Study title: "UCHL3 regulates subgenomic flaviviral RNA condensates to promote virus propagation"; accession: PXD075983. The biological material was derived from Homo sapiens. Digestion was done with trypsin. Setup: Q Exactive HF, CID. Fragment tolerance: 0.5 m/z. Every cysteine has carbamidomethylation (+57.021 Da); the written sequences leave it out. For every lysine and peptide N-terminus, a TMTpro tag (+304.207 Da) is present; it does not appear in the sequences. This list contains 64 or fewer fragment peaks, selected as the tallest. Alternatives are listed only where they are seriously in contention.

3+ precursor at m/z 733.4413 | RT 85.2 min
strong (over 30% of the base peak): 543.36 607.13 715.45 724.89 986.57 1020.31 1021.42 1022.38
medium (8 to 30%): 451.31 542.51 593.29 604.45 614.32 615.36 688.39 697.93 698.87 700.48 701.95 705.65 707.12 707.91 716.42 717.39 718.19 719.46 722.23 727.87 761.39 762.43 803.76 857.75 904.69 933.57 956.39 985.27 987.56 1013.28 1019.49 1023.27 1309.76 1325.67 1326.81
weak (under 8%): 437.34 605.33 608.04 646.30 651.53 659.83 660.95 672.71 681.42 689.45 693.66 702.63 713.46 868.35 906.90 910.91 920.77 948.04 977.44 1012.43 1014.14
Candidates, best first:
* SIVIRPLEPQPAPHLAR (prob. 99%)
Formula: C94[13C]7H169N27[15N]2O25; Error: +0.0 ppm; Share of listed intensity explained: 21%; Protein match: 116 kDa U5 small nuclear ribonucleoprotein component (EFTUD2, Q15029); Protein positions: 915-931; Protein's organism: Homo sapiens; Measured neutral mass: 2197.302 Da
Ions assigned: y9 = 986.57 | b8^2 = 607.13 | b12^2 = 803.76 | b10^2 = 719.46 | y9 isotope = 987.56 | y7 = 761.39 | y5 = 593.29 | y12 = 1325.67 | b3 = 604.45 | b7^2 = 542.51 | y12 isotope = 1326.81 | b9 = 1309.76 | b14^2 = 920.77 | b16^2 = 1012.43